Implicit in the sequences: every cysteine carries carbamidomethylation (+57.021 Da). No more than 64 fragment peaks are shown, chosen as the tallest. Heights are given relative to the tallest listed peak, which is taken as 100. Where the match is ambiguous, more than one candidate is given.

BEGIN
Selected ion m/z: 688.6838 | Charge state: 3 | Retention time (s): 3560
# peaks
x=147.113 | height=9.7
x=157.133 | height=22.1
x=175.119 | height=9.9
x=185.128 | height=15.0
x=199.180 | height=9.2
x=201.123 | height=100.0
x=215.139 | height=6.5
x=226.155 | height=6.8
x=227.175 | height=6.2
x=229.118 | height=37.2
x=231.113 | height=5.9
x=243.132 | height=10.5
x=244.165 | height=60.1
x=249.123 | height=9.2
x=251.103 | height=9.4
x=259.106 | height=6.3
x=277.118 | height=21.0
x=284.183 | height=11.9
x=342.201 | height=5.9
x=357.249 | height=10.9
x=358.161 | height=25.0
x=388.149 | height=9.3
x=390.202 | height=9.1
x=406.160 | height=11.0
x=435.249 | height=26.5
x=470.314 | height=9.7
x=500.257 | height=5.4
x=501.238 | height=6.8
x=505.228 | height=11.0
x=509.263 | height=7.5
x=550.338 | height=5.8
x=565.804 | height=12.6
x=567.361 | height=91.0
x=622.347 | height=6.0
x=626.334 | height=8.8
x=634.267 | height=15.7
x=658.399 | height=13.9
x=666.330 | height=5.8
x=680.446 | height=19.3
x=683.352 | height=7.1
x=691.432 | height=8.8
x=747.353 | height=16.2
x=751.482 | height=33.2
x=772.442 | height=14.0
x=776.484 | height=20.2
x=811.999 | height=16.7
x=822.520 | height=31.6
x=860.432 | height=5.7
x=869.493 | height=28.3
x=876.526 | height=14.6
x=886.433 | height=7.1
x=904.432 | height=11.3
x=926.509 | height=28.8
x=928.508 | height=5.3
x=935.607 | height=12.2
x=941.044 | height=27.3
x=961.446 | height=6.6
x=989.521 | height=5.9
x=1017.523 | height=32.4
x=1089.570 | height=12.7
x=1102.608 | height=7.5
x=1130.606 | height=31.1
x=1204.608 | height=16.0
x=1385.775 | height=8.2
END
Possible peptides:
  DIEFELLDYGPNGMLLPK	99%
Modifications: none | Formula: C95H146N20O29S | Monoisotopic mass: 2063.0285 Da | Precursor mass error: +0.5 ppm | Intensity explained: 45% | Bonds covered: 14 of 17 | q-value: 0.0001 | Source protein: Ectonucleotide pyrophosphatase/phosphodiesterase family member 7 (ENPP7, Q6UWV6) | Order not shown by the fragments: D1-I2, G13-L15
Fragment assignments: y1 (147.113), a2 (201.123), y2-H2O (226.155), b2 (229.118), y2 (244.165), int(LLD) (342.201), y3 (357.249), b3 (358.161), int(EFE-H2O) (388.149), int(IEF) (390.202), int(EFE) (406.160), y8(2+) (435.249), b4 (505.228), int(PNGMLL) (626.334), b5 (634.267), y6 (658.399), b6 (747.353), y7 (772.442), b7 (860.432), y8 (869.493), y9 (926.509), y10 (1089.570), y11 (1204.608)

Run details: The proteins had been digested by trypsin.